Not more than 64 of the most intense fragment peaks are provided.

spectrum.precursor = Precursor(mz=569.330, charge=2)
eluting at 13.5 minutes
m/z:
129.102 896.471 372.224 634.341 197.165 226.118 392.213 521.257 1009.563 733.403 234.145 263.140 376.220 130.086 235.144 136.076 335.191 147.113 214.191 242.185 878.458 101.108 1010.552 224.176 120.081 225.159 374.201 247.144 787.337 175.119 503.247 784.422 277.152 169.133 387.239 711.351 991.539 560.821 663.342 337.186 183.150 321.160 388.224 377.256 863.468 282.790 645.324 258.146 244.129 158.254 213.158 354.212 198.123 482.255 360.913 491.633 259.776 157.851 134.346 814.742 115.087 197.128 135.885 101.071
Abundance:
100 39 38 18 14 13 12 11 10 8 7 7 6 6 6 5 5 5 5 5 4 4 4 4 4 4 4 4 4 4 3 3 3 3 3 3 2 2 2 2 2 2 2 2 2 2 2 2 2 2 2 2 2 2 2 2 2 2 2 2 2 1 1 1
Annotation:
147.11,y1
234.15,y2
335.19,y3
392.21,y4
521.26,y5
634.34,y6
733.40,y7
896.47,y8
1009.56,y9
242.19,b2
991.54,b9
129.10,y1-H2O
130.09,y1-NH3
374.20,y4-H2O
503.25,y5-H2O
878.46,y8-H2O
224.18,b2-H2O
225.16,b2-NH3
387.24,b3-H2O
388.22,b3-NH3
101.11,a1
214.19,a2
377.26,a3
560.82,parent-NH3++
213.16,int VI
235.14,int YV-CO
263.14,int YV
277.15,int IY
376.22,int IYV
136.08,immonium Y
What it could be:
1. KIYVIEGTSK	very high
Modified residues: none
Molecular formula: C52H88N12O16
Calculated mass: 1136.6441 Da
Explained intensity: 69%
Source protein: Integrin alpha-L (ITGAL, P20701)
Protein positions: 330-339
Species: Homo sapiens
Neutral mass: 1136.645 Da

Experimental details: The sample was sourced from Homo sapiens. Experimental condition: strain: THP-1; treatment: pull-down with TFF2-3xFlag bait; extract: Flag co-immunoprecipitation, excised SDS-PAGE band. Protease: trypsin. Mass spectrometer Q Exactive HF, fragmentation HCD.